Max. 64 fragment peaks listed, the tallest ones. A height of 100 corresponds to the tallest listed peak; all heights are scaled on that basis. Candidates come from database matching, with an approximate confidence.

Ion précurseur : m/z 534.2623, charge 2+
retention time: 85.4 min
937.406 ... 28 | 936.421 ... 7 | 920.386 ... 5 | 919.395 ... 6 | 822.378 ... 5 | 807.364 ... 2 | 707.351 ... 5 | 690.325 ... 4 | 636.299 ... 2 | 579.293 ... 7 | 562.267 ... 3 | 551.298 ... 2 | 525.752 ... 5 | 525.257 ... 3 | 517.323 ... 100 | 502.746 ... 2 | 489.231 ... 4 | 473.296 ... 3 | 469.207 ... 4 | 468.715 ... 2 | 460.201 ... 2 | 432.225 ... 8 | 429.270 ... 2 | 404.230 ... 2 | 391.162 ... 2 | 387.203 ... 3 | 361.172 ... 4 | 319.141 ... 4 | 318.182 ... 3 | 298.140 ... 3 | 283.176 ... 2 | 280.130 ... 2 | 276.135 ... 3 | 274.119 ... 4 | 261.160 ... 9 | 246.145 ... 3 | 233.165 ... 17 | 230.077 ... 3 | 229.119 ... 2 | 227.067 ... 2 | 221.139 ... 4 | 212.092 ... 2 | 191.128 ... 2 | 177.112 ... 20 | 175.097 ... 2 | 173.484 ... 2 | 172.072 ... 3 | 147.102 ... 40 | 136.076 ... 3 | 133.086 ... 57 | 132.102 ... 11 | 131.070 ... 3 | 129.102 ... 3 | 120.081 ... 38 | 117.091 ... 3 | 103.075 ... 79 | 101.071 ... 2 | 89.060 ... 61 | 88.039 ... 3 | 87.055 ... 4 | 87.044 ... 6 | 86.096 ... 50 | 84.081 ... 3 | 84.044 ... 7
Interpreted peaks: 132.102 = y1 +L, 246.145 = y2 +N, 361.172 = y3 +D, 489.231 = y4 +Q, 636.299 = y5 +F, 807.364 = y7 +GN, 261.160 = b2 +FL, 318.182 = b3 +G, 432.225 = b4 +N, 579.293 = b5 +F, 707.351 = b6 +Q, 822.378 = b7 +D, 936.421 = b8 +N, 229.119 = y2-17, 562.267 = b5-17, 690.325 = b6-17, 919.395 = b8-17, 233.165 = a2, 404.230 = a4, 551.298 = a5, 525.257 = p-18^2+, 525.752 = p-17^2+, 319.141 = GNF internal, 391.162 = FQD internal, 84.044 = imm. Q-17, 86.096 = imm. L/I, 87.055 = imm. N, 88.039 = imm. D, 101.071 = imm. Q, 120.081 = imm. F
Proposed sequence: FLGNFQDNL, probability 0.99
Mods: none; Elemental formula: C49H70N12O15; Matched intensity: 33%; Bond coverage: 7 of 8; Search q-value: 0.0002; Protein: Formin-like protein 3 (FMNL3, Q8IVF7); Residues: 732-740

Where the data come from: Material from Homo sapiens was analysed. The sample: run type: fraction series; strain: SK-N-MC expressing HLA-A*02:01; material: cells; health: Ewing sarcoma; treatment: interferon gamma; dose: 100 IU/mL; time: 24 h; extract: HLA class I peptides (bb7.2 immunoprecipitation); fraction: 4. Enzyme: none (no digestion step). Tandem mass spectra were obtained on Orbitrap Fusion by means of HCD fragmentation.